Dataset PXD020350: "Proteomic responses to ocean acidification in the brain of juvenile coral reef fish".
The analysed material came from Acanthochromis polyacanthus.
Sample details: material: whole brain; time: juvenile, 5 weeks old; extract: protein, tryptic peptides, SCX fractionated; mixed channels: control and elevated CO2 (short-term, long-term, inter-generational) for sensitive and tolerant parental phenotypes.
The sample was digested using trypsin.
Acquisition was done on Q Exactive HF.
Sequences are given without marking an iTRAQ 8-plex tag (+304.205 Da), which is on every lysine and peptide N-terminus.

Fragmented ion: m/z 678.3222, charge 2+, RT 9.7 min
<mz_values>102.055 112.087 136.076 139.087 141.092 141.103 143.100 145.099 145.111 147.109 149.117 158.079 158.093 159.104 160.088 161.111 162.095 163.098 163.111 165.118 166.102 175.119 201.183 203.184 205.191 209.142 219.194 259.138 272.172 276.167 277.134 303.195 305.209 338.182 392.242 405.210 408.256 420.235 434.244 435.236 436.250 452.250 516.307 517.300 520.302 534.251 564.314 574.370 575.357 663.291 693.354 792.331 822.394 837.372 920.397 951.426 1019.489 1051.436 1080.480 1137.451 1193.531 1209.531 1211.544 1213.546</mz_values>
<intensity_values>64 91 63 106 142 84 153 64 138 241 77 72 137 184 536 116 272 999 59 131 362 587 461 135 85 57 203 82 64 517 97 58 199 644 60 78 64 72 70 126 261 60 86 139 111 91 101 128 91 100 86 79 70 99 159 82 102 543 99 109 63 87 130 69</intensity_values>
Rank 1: MQEEEETR (99%)
PTMs: only the fixed ones
Formula: C47[13C]7H90N15[15N]O22S
Mass error: -3.2 ppm
Matched intensity: 26%
Bond coverage: 7 of 7
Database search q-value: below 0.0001
Order not fixed by the main ion series: none
Explained peaks: imm E = 102.055, imm R-NH3 = 112.087, y(1)-NH3 = 158.093, y(1) = 175.119, y(2)-NH3 = 259.138, y(2) = 276.167, y(3) = 405.210, a(1) = 408.256, b(1) = 436.250, y(4) = 534.251, b(2) = 564.314, y(5) = 663.291, b(3) = 693.354, y(6) = 792.331, b(4) = 822.394, y(7) = 920.397, b(5) = 951.426, b(6) = 1080.480